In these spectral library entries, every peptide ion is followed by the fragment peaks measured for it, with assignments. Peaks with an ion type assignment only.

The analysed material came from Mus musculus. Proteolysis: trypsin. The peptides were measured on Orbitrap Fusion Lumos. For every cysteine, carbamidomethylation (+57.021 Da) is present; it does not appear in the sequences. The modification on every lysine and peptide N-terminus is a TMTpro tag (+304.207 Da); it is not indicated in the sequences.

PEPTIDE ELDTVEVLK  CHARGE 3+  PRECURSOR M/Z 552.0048
102.055  20 [imm E]
183.113  5 [internal TV-H2O]
201.124  14 [internal TV]
229.119  11 [internal LD]
305.216  14 [cleaved tag]
434.258  24 [b(1)]
451.322  100 [y(1)]
547.342  14 [b(2)]
564.407  60 [y(2)]
662.371  66 [b(3)]
735.427  7 [a(4)]
745.408  45 [b(4)-H2O]
763.418  79 [b(4)]
792.517  10 [y(4)]
834.490  5 [a(5)]
844.477  6 [b(5)-H2O]
862.486  21 [b(5)]
991.528  29 [b(6)]
Certainty: 99%

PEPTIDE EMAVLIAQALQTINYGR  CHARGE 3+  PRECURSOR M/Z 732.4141
101.071  12 [imm Q]
136.076  17 [imm Y]
175.120  34 [y(1)]
305.215  15 [cleaved tag]
636.335  25 [b(3)]
735.405  51 [b(4)]
807.456  31 [y(15)-NH3++]
848.492  100 [b(5)]
851.436  14 [y(7)]
961.578  15 [b(6)]
964.535  14 [y(8)]
1032.607  27 [b(7)]
1035.574  9 [y(9)]
Certainty: 99%

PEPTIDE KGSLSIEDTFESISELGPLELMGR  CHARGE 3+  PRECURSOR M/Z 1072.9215
120.081  52 [imm F]
175.120  48 [y(1)]
476.266  32 [y(4)]
497.830  20 [b(4)++]
541.349  57 [b(5)++]
597.891  24 [b(6)++]
662.413  38 [b(7)++]
719.926  100 [b(8)++]
761.446  32 [b(9)-H2O++]
770.451  50 [b(9)++]
815.449  40 [y(7)]
872.469  94 [y(8)]
908.512  34 [b(11)++]
943.016  29 [b(12)-H2O++]
985.554  58 [y(9)]
1114.595  24 [y(10)]
1201.631  84 [y(11)]
1314.711  23 [y(12)]
1401.755  37 [y(13)]
Certainty: 99%

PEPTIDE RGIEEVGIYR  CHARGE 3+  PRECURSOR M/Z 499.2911
102.055  26 [imm E]
112.088  17 [imm R-NH3]
136.076  91 [imm Y]
158.093  29 [y(1)-NH3]
175.120  100 [y(1)]
305.215  18 [cleaved tag]
321.158  32 [y(2)-NH3]
338.184  14 [y(2)]
445.257  22 [b(5)++]
501.312  23 [b(2)-NH3]
508.289  46 [y(4)]
523.303  50 [b(7)++]
607.361  47 [y(5)]
614.399  14 [b(3)-NH3]
736.396  31 [y(6)]
743.446  15 [b(4)-NH3]
865.446  32 [y(7)]
1035.552  56 [y(9)]
1045.595  23 [b(7)]
Certainty: 99%

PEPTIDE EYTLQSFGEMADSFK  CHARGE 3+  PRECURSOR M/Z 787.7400
120.081  100 [imm F]
136.077  24 [imm Y]
434.260  22 [b(1)]
451.325  94 [y(1)]
597.326  29 [b(2)]
598.396  32 [y(2)]
680.369  25 [b(3)-H2O]
685.417  32 [y(3)]
698.368  99 [b(3)]
800.455  29 [y(4)]
811.454  79 [b(4)]
939.504  65 [b(5)]
1008.536  24 [b(6)-H2O]
1026.549  34 [b(6)]
Certainty: 99%